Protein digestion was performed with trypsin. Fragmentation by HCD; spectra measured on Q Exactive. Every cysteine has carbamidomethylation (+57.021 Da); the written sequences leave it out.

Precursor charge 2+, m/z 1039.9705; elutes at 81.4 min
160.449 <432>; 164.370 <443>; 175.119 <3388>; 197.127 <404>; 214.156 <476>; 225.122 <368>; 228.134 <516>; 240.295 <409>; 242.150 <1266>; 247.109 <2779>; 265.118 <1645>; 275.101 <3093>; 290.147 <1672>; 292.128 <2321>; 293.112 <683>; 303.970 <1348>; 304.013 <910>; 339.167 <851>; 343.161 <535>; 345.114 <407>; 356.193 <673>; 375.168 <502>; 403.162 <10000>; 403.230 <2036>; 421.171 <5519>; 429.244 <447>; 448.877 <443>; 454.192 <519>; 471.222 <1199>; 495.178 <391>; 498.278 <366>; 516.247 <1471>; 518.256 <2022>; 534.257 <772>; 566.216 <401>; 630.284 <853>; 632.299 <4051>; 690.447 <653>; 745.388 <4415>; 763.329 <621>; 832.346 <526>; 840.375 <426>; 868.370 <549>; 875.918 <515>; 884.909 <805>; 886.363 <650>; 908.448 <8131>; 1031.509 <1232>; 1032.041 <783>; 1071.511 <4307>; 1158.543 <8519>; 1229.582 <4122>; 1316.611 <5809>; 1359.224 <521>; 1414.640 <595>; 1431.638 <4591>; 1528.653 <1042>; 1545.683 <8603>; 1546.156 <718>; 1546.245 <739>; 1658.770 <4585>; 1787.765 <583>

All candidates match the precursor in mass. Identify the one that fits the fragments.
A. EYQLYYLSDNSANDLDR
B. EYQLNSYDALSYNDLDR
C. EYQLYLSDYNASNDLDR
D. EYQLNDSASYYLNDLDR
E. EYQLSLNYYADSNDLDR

D, peptide EYQLNDSASYYLNDLDR. The b and y ion matches total 10 for A, 11 for B, 10 for C, 18 for D and 10 for E.

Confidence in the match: 0.99
Fragment assignments: {"175.119": "y1", "214.156": "internal QL-CO", "228.134": "internal LN", "242.150": "internal QL", "265.118": "a2", "275.101": "b2-H2O", "290.147": "y2", "292.128": "internal YQ", "293.112": "b2", "343.161": "internal LND", "356.193": "internal QLN", "403.162": "b3-H2O", "403.230": "y3", "421.171": "b3", "471.222": "internal QLND", "516.247": "b4-H2O", "518.256": "y4", "534.257": "b4", "630.284": "b5-H2O", "632.299": "y5", "745.388": "y6", "763.329": "b6", "832.346": "b7-H2O", "884.909": "y15-H2O^2", "908.448": "y7", "1071.511": "y8", "1158.543": "y9", "1229.582": "y10", "1316.611": "y11", "1431.638": "y12", "1528.653": "y13-NH3", "1545.683": "y13", "1658.770": "y14"}